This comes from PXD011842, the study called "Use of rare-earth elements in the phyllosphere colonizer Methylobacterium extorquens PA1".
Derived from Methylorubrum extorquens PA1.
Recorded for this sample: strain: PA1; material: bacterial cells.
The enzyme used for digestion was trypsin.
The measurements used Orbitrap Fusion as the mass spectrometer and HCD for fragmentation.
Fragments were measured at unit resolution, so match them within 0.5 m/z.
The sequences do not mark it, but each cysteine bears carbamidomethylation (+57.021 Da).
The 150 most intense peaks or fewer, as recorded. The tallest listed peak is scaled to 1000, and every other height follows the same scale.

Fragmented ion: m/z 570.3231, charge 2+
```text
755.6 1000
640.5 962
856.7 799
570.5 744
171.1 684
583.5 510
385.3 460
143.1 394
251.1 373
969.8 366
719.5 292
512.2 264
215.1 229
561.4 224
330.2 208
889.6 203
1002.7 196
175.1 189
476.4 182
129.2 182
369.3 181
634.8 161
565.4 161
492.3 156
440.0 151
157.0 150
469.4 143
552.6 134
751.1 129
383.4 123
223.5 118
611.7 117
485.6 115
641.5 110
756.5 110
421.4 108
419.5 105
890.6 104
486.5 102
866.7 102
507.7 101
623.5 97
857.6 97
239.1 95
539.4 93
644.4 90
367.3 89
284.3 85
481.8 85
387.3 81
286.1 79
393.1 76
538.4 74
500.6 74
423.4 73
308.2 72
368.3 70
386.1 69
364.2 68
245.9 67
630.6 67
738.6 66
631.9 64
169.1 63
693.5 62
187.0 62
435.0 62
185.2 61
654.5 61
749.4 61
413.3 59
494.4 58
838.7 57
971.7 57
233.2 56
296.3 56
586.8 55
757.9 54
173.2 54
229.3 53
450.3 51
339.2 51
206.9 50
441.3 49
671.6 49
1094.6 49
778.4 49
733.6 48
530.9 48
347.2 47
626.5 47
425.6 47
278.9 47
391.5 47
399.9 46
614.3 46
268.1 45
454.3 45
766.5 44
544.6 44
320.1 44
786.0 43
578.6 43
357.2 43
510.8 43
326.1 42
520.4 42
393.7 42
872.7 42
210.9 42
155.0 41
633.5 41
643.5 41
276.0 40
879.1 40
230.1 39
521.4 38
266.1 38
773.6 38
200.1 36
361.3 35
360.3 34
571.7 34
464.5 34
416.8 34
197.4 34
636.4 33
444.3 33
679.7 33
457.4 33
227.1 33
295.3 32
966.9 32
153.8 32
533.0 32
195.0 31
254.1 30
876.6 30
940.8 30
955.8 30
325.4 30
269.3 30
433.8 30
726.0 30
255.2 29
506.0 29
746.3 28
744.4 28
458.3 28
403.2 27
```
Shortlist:
1. VALTDGPTPIR - 99%
Modified residues: none
Chemical formula: C50H86N14O16
Theoretical neutral mass: 1138.6346 Da
Mass error: -2.6 ppm
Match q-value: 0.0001
Neutral mass: 1138.632 Da
Fragment annotation:
143.1  a2
171.1  b2
175.1  y1
284.3  b3
367.3  b4-18 or y3-18
385.3  y3 or b4
469.4  y4-17
485.6  y9^2
539.4  b6-18
561.4  parent-18^2
565.4  y5-18
583.5  y5
623.5  y6-17
640.5  y6
641.5  y6 isotope
654.5  b7
755.6  y7
756.5  y7 isotope
856.7  y8
857.6  y8 isotope
969.8  y9